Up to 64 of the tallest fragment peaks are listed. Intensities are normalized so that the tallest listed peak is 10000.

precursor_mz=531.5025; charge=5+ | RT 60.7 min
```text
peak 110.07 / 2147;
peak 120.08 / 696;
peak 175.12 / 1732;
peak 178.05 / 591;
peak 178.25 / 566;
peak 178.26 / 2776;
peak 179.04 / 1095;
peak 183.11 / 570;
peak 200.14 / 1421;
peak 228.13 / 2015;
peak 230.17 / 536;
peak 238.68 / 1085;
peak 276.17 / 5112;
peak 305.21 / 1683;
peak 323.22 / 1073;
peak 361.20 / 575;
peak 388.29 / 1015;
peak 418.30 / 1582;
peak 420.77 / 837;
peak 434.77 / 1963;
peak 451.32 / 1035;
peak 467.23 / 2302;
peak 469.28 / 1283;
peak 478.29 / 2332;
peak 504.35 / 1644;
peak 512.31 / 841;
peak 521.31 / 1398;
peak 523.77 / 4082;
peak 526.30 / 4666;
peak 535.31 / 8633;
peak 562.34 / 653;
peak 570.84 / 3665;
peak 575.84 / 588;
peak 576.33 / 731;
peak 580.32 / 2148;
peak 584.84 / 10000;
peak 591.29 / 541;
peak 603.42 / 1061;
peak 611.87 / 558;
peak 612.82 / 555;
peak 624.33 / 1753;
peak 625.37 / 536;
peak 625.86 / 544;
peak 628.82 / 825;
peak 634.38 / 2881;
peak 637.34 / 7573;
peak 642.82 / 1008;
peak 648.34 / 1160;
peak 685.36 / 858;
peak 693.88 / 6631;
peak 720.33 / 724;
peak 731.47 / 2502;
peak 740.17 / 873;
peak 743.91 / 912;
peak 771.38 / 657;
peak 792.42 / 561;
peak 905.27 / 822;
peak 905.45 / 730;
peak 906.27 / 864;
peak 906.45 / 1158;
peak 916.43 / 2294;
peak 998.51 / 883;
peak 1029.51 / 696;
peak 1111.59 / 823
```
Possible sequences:
* K[+304.2071]AVQHSNVVINLIGREWETR - confident
Calculated mass: 2652.4785 Da; Mass error: -0.9 ppm; Explained intensity: 71%; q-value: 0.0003
Fragment matches:
y1 175.12
y2 276.17
y4 591.29
y5 720.33
y7²⁺ 467.23
y8²⁺ 523.77
y9²⁺ 580.32
y10²⁺ 637.34
y11²⁺ 693.88
b2 504.35
b3 603.42
b4 731.47
b5²⁺ 434.77
b6²⁺ 478.29
b7²⁺ 535.31
b8²⁺ 584.84
b9²⁺ 634.38
y7-NH3 916.43
y8-NH3 1029.51
y10-NH3²⁺ 628.82
y11-NH3²⁺ 685.36
b6-H2O²⁺ 469.28
b7-H2O²⁺ 526.30
b8-H2O²⁺ 575.84
b8-NH3²⁺ 576.33
b9-H2O²⁺ 625.37
b9-NH3²⁺ 625.86
VQ-CO internal 200.14
VQ internal 228.13
Imm-H 110.07
cleaved tag 305.21

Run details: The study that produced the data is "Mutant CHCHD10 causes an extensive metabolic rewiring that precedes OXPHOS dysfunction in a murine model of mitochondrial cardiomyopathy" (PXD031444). The sample analysed here came from Mus musculus. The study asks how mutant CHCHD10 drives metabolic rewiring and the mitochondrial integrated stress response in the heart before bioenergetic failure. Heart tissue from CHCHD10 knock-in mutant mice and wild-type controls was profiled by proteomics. Recorded for this sample: material: heart. The digestion used trypsin. For these measurements the instrument was Orbitrap Fusion Lumos and fragmentation was done by HCD.